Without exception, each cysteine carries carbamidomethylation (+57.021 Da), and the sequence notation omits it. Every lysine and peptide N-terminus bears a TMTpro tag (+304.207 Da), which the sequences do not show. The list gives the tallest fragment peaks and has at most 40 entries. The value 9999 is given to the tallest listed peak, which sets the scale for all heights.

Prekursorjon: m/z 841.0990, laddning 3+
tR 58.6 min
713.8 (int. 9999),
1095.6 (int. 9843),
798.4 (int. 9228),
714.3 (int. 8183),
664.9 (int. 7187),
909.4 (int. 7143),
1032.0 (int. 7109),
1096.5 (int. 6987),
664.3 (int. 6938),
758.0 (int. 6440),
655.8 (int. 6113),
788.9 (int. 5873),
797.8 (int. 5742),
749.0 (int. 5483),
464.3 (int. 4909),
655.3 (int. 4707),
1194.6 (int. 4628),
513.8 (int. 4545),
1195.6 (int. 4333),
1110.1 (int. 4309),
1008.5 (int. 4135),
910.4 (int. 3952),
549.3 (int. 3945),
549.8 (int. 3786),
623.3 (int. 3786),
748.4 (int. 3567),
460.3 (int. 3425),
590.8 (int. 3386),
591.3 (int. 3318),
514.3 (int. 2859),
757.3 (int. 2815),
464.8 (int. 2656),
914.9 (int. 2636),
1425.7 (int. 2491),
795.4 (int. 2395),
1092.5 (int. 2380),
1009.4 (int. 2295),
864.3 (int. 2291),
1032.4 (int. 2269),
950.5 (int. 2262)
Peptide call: TGTPHEVATEVSVNTAYGVER
Estimated probability: 99%
PTMs: only the fixed ones
Molecular formula: C102[13C]7H174N28[15N]2O38
Calculated mass: 2520.2781 Da
Share of listed intensity explained: 62%
Bonds covered: 12 of 20
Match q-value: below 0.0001
Peak annotations: 460.3 = y4, 623.3 = y5, 795.4 = y7, 909.4 = y8, 1008.5 = y9, 1095.6 = y10, 1194.6 = y11, 748.4 = y14++, 797.8 = y15++, 798.4 = b5, 464.3 = b6++, 513.8 = b7++, 549.3 = b8++, 664.3 = b10++, 713.8 = b11++, 757.3 = b12++, 864.3 = b14++, 914.9 = b15++, 950.5 = b16++, 1032.0 = b17++, 910.4 = y8 iso1, 1009.4 = y9 iso1, 1096.5 = y10 iso1, 1195.6 = y11 iso1

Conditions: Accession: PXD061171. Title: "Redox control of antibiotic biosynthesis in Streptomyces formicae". Biological source: Streptomyces formicae. Sample conditions: material: whole-cell biomass; medium: SFM agar; time: 5 days growth. Digestion: trypsin. Note that the data were acquired on Orbitrap Eclipse with CID fragmentation. Fragment m/z values are accurate only to about 0.5.